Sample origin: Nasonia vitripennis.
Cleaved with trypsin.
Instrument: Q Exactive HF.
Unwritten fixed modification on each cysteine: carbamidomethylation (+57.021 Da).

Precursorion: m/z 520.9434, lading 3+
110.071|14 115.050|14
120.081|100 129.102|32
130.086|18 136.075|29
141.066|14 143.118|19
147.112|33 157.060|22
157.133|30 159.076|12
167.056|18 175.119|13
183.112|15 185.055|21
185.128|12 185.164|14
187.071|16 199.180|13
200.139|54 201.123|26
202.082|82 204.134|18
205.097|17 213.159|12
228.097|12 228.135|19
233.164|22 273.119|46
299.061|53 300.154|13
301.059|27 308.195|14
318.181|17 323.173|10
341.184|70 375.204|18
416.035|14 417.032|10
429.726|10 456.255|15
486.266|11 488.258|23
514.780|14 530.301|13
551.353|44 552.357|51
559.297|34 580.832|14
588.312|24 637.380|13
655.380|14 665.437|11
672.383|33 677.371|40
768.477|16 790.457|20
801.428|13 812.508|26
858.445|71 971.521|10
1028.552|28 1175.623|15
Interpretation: SNAIFGLGELAFHGK [0.99]
Molecular formula: C72H109N19O20
Calculated monoisotopic mass: 1559.8096 Da
Error: -0.8 ppm
Residues whose order the peaks leave open: S1-N2, F12-H13
What each peak is:
110.071|14(imm. H) 115.050|14(?)
120.081|100(imm. F) 129.102|32(y1-H2O)
130.086|18(y1-NH3) 136.075|29(?)
141.066|14(?) 143.118|19(?)
147.112|33(y1) 157.060|22(?)
157.133|30(?) 159.076|12(?)
167.056|18(?) 175.119|13(?)
183.112|15(?) 185.055|21(b2-NH3)
185.128|12(?) 185.164|14(?)
187.071|16(?) 199.180|13(?)
200.139|54(?) 201.123|26(?)
202.082|82(b2) 204.134|18(y2)
205.097|17(?) 213.159|12(?)
228.097|12(?) 228.135|19(internal-GLG)
233.164|22(?) 273.119|46(b3)
299.061|53(?) 300.154|13(internal-LGE)
301.059|27(?) 308.195|14(?)
318.181|17(internal-IFG) 323.173|10(?)
341.184|70(?) 375.204|18(internal-FGLG)
416.035|14(?) 417.032|10(?)
429.726|10(y8 2+) 456.255|15(?)
486.266|11(y9 2+) 488.258|23(y4)
514.780|14(y10 2+) 530.301|13(?)
551.353|44(?) 552.357|51(?)
559.297|34(y5) 580.832|14(?)
588.312|24(y11 2+) 637.380|13(?)
655.380|14(?) 665.437|11(?)
672.383|33(y6) 677.371|40(?)
768.477|16(?) 790.457|20(?)
801.428|13(y7) 812.508|26(?)
858.445|71(y8) 971.521|10(y9)
1028.552|28(y10) 1175.623|15(y11)